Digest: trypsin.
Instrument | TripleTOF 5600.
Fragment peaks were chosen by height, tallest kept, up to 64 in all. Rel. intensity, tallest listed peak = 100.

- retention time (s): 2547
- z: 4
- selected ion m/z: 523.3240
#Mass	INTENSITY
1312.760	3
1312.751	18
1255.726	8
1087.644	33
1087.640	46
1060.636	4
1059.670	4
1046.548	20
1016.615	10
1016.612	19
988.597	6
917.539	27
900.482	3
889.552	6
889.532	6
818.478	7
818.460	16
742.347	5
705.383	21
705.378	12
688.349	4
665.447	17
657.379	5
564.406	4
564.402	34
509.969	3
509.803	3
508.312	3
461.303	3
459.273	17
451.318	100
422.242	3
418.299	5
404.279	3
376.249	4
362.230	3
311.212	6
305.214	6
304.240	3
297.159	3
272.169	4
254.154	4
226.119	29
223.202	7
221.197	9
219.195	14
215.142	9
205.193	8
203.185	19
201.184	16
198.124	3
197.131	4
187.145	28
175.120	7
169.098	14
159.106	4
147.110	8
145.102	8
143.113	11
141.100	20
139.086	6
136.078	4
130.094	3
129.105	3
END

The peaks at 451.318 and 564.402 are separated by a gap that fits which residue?
Gap 113.084: leucine or isoleucine (L/I), residue mass 113.084.

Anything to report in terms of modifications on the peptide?
Yes. Present: an iTRAQ 8-plex tag on the N-terminus and an iTRAQ 8-plex tag on K14.

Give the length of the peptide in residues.
Residue count: 14.

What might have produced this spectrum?
#1 [iTRAQ8plex]-REDLVVAPAGITLK[iTRAQ8plex] [0.99]

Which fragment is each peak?
ion	m/z
y1	451.318
y2	564.402
y3	665.447
b3	705.383
b4	818.460
b5	917.539
b5++	459.273
b6	1016.612
b7	1087.640
b9	1255.726
b10	1312.751
y6-NH3	889.552
b3-NH3	688.349
internal-AP-CO	141.100
internal-AP	169.098
internal-PAG	226.119
tag ion	305.214

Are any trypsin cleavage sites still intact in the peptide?
Yes; the enzyme missed 1, after R1.

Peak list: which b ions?
b3, b4, b5, b6, b7, b9 and b10.

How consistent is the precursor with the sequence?
Calculated m/z 523.3253 implies an error of -2.5 ppm.

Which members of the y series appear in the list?
y1, y2 and y3.